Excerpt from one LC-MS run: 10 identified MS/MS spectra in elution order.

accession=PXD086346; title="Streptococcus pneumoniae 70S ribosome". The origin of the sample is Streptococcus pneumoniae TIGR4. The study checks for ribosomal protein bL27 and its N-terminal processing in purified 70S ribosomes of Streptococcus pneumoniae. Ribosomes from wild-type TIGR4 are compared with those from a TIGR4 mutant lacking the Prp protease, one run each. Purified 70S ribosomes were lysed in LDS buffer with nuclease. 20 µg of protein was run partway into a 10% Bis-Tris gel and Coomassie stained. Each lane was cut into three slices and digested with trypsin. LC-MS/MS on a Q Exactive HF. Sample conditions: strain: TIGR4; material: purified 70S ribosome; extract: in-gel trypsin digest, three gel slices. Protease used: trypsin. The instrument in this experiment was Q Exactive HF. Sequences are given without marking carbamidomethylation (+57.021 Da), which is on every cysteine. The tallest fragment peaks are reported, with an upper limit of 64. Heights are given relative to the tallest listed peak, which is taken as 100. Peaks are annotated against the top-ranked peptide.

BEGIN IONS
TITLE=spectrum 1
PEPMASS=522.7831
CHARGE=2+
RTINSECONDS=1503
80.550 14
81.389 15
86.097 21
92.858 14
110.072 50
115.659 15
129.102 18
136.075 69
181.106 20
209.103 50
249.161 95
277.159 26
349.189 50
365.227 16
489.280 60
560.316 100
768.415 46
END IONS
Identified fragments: y6 = 560.316; a2 = 249.161; imm Y = 136.075; y5 = 489.280; imm H = 110.072; internal AH = 209.103; y7 2+ = 349.189; y8 = 768.415; b2 = 277.159; imm L/I = 86.097
Top hit: YIAHAGVASR
P(correct): 90%

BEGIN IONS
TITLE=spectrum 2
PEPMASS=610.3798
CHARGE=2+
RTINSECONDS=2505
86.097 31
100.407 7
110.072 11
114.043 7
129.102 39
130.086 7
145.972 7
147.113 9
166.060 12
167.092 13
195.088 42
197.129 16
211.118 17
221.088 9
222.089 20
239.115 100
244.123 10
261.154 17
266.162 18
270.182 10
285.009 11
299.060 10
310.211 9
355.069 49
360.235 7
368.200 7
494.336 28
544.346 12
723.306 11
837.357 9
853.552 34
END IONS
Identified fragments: b2 = 239.115; y1-H2O = 129.102; y8 = 853.552; imm L/I = 86.097; internal PVILA = 494.336; internal HK = 266.162; a2 = 211.118; y2 = 261.154; internal PV = 197.129; y5 = 544.346; imm H = 110.072; internal PVI = 310.211; y1 = 147.113; y1-NH3 = 130.086
Top hit: THKPVILAVNK
P(correct): 99%

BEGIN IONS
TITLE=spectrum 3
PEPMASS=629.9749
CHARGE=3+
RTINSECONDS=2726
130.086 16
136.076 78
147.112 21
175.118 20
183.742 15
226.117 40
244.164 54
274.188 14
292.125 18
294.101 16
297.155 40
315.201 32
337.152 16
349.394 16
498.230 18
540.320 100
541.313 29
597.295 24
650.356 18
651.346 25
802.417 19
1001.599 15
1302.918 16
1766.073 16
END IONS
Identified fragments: imm Y = 136.076; y2 = 244.164; internal QP = 226.117; internal PQA = 297.155; y3 = 315.201; y6-NH3 = 651.346; b6 = 597.295; y1 = 147.112; b5 = 498.230; y1-NH3 = 130.086
Top hit: NPSQAVTEETYQPQAPK
P(correct): 90%

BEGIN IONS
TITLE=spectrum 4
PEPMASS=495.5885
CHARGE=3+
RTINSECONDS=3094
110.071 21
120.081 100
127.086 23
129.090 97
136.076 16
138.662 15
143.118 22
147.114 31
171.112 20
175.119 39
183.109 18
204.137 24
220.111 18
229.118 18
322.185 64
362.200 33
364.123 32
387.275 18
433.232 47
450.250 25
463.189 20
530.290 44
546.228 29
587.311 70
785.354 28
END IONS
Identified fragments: imm F = 120.081; y7 = 587.311; y5 = 433.232; y6 = 530.290; y4 = 362.200; b3-NH3 = 364.123; y1 = 147.114; b7 = 785.354; y2 = 204.137; internal GI-CO = 143.118; imm H = 110.071; internal GI = 171.112; b4-NH3 = 463.189
Top hit: QHDVTFGIGPAGTGK
P(correct): 90%

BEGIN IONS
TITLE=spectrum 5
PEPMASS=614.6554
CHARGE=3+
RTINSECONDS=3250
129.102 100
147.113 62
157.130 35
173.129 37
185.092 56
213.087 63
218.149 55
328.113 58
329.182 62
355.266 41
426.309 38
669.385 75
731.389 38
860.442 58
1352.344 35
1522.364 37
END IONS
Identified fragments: y1-H2O = 129.102; b7 = 669.385; y1 = 147.113; y3-H2O = 329.182; internal DPD = 328.113; y2 = 218.149; b3 = 355.266; b4 = 426.309
Top hit: KLLAGADPDDGTEVIEAK
P(correct): 90%

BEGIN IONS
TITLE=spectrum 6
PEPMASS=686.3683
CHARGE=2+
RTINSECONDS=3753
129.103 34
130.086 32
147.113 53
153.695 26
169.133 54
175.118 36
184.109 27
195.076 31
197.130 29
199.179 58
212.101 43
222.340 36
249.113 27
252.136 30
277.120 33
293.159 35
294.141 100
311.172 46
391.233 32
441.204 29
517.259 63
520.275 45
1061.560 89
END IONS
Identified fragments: b3-NH3 = 294.141; y10 = 1061.560; y1 = 147.113; b3 = 311.172; y4 = 520.275; b2 = 212.101; b3-H2O = 293.159; y1-H2O = 129.103; y3 = 391.233; y1-NH3 = 130.086; b2-NH3 = 195.076; a2 = 184.109
Top hit: NPVGATQAIEMIK
P(correct): 90%

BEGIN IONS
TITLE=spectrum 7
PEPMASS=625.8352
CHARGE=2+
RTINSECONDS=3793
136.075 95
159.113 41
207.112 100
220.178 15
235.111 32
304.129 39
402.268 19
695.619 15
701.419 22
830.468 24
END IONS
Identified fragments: a2 = 207.112; imm Y = 136.075; b3-H2O = 304.129; b2 = 235.111; y8 = 830.468; y7 = 701.419; y4 = 402.268
Top hit: AYSVEEAVALAK
P(correct): 90%

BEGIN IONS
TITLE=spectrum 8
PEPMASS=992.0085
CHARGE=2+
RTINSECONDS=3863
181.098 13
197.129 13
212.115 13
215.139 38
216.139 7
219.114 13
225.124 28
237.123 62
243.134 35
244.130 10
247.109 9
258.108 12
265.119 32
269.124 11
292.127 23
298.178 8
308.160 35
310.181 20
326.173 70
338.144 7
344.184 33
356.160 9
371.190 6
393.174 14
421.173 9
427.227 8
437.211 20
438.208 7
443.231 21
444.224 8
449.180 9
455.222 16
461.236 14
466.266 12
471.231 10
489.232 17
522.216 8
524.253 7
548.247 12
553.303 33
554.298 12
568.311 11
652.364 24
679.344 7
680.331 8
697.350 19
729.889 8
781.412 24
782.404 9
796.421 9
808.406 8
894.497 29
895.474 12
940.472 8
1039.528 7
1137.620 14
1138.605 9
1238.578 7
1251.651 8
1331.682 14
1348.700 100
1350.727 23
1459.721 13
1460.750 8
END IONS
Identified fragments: y13 = 1348.700; b3-H2O = 326.173; internal TY-CO = 237.123; a2 = 215.139; b2 = 243.134; y5 = 553.303; b3 = 344.184; internal TY = 265.119; y8 = 894.497; b2-H2O = 225.124; y6 = 652.364; y7 = 781.412; y2 = 310.181; b4-H2O = 489.232; y13-NH3 = 1331.682; y11 = 1137.620; y14-NH3 = 1459.721; y4 = 466.266; internal PNG = 269.124; internal PNGSVI = 568.311; internal GSV = 244.130; internal PNGS = 356.160; internal TY-H2O = 247.109; y12 = 1251.651; y14-H2O 2+ = 729.889
Top hit: ELTYQPNGSVIEVSGVYK
P(correct): 99%

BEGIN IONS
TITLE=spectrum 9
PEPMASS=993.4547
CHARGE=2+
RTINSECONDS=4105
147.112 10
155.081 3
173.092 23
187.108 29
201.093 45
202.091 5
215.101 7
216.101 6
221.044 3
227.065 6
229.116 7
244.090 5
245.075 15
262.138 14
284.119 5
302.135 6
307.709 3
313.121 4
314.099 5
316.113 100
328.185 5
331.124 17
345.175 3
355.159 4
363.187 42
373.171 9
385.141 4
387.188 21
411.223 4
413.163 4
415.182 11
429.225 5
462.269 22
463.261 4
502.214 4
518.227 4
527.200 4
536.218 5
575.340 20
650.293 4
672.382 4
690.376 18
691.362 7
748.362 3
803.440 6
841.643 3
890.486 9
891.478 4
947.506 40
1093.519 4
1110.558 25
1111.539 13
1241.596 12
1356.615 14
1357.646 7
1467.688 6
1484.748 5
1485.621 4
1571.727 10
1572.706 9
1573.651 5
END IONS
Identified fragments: b3 = 316.113; y3 = 363.187; y9 = 947.506; internal VS = 187.108; y10 = 1110.558; a2 = 173.092; a4 = 387.188; y5 = 575.340; y6 = 690.376; internal SQD = 331.124; internal ED = 245.075; y2 = 262.138; y12 = 1356.615; y11 = 1241.596; b4 = 415.182; y1 = 147.112; y14 = 1571.727; y8 = 890.486; internal GSID = 373.171; internal DV = 215.101; y7 = 803.440; internal DVS = 302.135; internal ED-H2O = 227.065; y13-NH3 = 1467.688; internal DLV = 328.185; b5 = 502.214; y3-H2O = 345.175
Top hit: AEDVSQDMYGSIDLVTDK
P(correct): 99%

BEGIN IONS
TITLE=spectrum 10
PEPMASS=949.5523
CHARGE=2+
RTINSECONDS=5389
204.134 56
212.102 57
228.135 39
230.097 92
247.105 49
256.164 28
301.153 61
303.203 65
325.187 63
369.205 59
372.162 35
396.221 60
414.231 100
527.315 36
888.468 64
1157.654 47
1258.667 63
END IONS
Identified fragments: b5 = 414.231; y3 = 303.203; y9 = 888.468; b4 = 301.153; b5-H2O = 396.221; b3-H2O = 212.102; y2 = 204.134; y12 = 1157.654; b6 = 527.315; internal AAL = 256.164
Top hit: ASAALILTGLVAQGETVVGK
P(correct): 90%